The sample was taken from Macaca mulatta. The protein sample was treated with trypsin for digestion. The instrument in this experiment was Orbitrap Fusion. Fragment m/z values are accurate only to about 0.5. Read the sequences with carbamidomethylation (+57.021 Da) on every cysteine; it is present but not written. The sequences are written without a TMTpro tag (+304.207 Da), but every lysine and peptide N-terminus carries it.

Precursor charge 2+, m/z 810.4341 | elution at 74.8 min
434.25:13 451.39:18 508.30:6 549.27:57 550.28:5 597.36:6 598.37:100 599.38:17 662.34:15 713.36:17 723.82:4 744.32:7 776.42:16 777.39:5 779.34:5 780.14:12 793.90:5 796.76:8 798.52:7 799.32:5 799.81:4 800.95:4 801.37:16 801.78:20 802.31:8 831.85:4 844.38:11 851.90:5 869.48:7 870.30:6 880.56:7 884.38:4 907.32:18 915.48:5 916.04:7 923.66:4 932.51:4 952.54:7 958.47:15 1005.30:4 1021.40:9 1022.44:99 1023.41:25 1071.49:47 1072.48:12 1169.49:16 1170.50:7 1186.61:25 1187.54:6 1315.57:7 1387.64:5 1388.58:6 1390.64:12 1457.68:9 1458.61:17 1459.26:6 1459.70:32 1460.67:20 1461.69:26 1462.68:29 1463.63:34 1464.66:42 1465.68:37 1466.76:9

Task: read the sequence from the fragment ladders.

A precursor at m/z 810.4341 with charge 2+ means a neutral mass of 1618.854 Da.

y ladder as read from the C-terminus, with water plus a proton (19.018) as the base:
y1 451.39: +432.37 = K(+304.21)
y2 598.37: +146.98 = F
y3 713.36: +114.99 = D
y4 844.38: +131.02 = M
y5 958.47: +114.09 = N
y6 1071.49: +113.02 = L/I
y7 1186.61: +115.12 = D
Difference between MH+ and the last y ion: 433.25 = E with the terminal +304.21

b series, N-terminal residue first, counted from a proton (1.007):
b1 434.25: +433.24 = E with the terminal +304.21
b2 549.27: +115.02 = D
b3 662.34: +113.07 = L/I
b4 776.42: +114.08 = N
b5 907.32: +130.90 = M
b6 1022.44: +115.12 = D
b7 1169.49: +147.05 = F
MH+ minus water minus the last b ion: 432.36 = K(+304.21)

Peptide: EDLNMDFK | calculated mass: 1618.852 Da. The masses do not tell L from I, so that choice is not read from the ladders.

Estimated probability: 99%
Peak labels: {"598.37": "y2", "1022.44": "b6", "549.27": "b2", "1071.49": "y6", "1023.41": "b6 M+1", "1186.61": "y7", "451.39": "y1", "907.32": "b5", "713.36": "y3", "599.38": "y2 M+1", "801.37": "precursor-H2O 2+", "776.42": "b4", "1169.49": "b7", "958.47": "y5", "662.34": "b3", "434.25": "b1", "1072.48": "y6 M+1", "844.38": "y4", "1170.50": "b7 M+1", "1187.54": "y7 M+1", "777.39": "b4 M+1", "550.28": "b2 M+1"}